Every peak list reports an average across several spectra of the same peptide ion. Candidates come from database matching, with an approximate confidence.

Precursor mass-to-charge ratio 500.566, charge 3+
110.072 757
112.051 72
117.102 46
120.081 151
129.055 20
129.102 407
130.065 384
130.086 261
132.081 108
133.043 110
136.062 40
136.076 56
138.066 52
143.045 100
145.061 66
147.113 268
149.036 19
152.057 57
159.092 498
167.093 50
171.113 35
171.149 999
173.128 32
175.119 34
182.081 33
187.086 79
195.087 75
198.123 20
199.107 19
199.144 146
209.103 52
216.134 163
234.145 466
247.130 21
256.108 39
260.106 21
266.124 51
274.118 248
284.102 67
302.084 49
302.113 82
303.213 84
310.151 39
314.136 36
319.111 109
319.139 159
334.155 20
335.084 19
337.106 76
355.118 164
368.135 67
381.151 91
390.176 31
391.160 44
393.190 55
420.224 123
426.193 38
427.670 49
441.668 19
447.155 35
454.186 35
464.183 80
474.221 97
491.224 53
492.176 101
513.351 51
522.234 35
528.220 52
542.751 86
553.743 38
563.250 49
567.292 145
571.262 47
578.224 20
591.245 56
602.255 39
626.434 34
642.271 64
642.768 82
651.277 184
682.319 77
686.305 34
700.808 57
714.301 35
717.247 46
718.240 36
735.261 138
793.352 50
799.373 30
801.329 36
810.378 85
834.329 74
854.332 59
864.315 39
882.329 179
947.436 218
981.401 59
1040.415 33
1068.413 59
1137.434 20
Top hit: VVC(+57.02)GHHQDFWSK (prob. 99%)
PTMs: carbamidomethylation on C3; Chemical formula: C67H94N20O18S; Share of listed intensity explained: 64%; Protein: Universal stress protein A (uspA, P0AED0); Protein positions: 107-118; Species: Escherichia coli; Order not fixed by the main ion series: none
What each peak is: {"147.113": "y1", "234.145": "y2", "420.224": "y3", "567.292": "y4", "682.319": "y5", "810.378": "y6", "947.436": "y7", "474.221": "y7++", "542.751": "y8++", "571.262": "y9++", "651.277": "y10++", "700.808": "y11++", "199.144": "b2", "129.102": "y1-H2O", "130.086": "y1-NH3", "216.134": "y2-H2O", "793.352": "y6-NH3", "642.271": "y10-H2O++", "642.768": "y10-NH3++", "171.149": "a2", "167.093": "internal GH-CO", "195.087": "internal GH", "256.108": "internal WS-H2O", "260.106": "internal VC(+57.02)", "266.124": "internal HQ", "274.118": "internal WS", "334.155": "internal FW", "355.118": "internal C(+57.02)GH", "381.151": "internal HQD", "391.160": "internal QDF", "454.186": "internal VC(+57.02)GH", "492.176": "internal C(+57.02)GHH", "528.220": "internal HQDF", "110.072": "Imm-H", "120.081": "Imm-F", "133.043": "Imm-C(cam)", "159.092": "Imm-W"}

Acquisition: Source species: Escherichia coli. Fragmentation was done with HCD.